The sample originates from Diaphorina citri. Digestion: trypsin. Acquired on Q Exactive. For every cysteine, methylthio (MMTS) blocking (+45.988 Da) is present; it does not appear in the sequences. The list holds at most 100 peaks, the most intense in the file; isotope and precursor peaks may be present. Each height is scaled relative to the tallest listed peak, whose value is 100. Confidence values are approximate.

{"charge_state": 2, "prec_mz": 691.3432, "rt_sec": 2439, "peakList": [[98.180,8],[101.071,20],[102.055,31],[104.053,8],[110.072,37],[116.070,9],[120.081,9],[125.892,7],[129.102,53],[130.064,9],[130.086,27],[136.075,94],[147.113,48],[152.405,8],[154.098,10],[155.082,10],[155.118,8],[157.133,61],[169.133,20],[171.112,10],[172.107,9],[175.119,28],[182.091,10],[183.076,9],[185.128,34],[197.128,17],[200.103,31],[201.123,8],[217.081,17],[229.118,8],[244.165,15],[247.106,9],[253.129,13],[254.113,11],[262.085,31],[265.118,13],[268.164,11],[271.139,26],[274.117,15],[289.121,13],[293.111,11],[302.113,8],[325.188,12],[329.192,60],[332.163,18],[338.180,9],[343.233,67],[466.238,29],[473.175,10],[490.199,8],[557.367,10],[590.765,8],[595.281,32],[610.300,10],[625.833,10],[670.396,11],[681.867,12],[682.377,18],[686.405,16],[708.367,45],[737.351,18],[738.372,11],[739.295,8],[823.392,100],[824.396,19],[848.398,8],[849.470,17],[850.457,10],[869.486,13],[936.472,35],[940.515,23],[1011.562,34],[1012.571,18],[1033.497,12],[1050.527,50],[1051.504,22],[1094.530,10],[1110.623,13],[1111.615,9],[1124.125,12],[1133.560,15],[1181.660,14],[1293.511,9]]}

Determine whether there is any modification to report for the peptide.
Yes, modified as follows: oxidation on M3.

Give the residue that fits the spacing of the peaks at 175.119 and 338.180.
Observed 163.061, residue mass 163.063, matched to tyrosine (Y).

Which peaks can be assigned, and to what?
y1 +R at 175.119; y2 +Y at 338.180; y3 +Q at 466.238; y4 +E at 595.281; y5 +I at 708.367; y6 +D at 823.392; y7 +L at 936.472; y8 +N at 1050.527; b2 +AI at 185.128; b3 +M(ox) at 332.163; y8-NH3 at 1033.497; y9-CH4SO at 1133.560; y9-NH3^2 at 590.765; b3-CH4SO at 268.164; a2 at 157.133; Q immonium at 101.071; E immonium at 102.055; M immonium at 104.053; Y immonium at 136.075; y6 M+1 at 824.396

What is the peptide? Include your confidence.
AIM(ox)NLDIEQYR, confident, 99%